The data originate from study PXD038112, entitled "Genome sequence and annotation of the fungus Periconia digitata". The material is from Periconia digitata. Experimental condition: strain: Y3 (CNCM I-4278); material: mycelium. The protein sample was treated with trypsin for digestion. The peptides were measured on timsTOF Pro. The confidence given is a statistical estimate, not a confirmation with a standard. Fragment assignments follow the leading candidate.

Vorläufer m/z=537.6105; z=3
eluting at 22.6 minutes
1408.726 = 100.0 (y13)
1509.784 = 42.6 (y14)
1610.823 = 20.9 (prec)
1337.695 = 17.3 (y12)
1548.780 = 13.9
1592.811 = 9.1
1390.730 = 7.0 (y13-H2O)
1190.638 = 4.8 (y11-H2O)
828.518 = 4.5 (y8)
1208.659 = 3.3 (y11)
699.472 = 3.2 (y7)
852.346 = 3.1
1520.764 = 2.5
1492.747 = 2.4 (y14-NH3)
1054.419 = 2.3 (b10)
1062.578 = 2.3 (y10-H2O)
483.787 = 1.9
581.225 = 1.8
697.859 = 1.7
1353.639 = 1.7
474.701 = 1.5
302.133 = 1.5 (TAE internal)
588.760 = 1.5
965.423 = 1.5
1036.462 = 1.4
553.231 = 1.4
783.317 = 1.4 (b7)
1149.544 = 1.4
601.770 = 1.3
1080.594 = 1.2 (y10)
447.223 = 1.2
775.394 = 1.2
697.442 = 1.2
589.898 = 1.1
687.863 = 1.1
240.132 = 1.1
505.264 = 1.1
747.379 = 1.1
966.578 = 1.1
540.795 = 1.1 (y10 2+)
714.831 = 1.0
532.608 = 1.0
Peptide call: TTAEQDHEAAIALLK (99%)
Mods: none
Theoretical neutral mass: 1609.8312 Da
Precursor mass error: -13.3 ppm
Backbone bonds with an ion: 8 of 14
Protein: Uncharacterized protein (PDIGIT_LOCUS4824, A0A9W4XNP3)
Residues: 1459-1473
Taxon: Periconia digitata
Order not fixed by the main ion series: D6-H7, I11-K15